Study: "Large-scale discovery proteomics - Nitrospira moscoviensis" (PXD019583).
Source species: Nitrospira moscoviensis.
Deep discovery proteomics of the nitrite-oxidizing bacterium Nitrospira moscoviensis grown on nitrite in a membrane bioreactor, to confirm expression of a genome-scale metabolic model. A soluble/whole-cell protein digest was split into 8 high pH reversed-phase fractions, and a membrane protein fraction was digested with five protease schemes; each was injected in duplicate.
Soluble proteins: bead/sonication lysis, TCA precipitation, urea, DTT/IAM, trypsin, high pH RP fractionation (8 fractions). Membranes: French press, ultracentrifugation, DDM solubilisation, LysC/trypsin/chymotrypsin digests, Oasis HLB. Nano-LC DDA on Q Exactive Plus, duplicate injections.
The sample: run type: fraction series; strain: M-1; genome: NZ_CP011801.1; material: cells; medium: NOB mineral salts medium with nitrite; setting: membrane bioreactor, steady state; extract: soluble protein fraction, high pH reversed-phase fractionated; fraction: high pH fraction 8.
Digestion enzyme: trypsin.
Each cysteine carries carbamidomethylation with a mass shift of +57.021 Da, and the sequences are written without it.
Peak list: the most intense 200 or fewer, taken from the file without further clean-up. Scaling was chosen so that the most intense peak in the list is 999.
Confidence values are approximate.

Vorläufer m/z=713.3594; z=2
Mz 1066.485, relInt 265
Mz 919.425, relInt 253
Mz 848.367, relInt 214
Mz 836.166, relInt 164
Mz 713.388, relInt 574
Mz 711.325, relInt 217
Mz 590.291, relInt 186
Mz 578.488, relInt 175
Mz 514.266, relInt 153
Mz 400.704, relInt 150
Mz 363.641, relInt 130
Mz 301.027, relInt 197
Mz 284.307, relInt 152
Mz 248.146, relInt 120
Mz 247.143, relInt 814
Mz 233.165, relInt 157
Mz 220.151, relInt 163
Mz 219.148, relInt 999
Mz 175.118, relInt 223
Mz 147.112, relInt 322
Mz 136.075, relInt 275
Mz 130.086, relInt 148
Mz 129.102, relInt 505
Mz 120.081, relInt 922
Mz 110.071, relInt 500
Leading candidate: FVIFAHNATYDK
Probability: 90%
Molecular formula: C68H96N16O18; Error: -3.2 ppm; Explained intensity: 71%; Bonds covered: 5 of 11; Taxon: Nitrospira moscoviensis; Precursor neutral mass: 1424.704 Da
Fragment matches: y1 (147.112), y6 (711.325), y8 (919.425), y9 (1066.485), y10++ (590.291), b2 (247.143), y1-H2O (129.102), y1-NH3 (130.086), a2 (219.148), imm H (110.071), imm F (120.081), imm Y (136.075), a2 iso1 (220.151), b2 iso1 (248.146)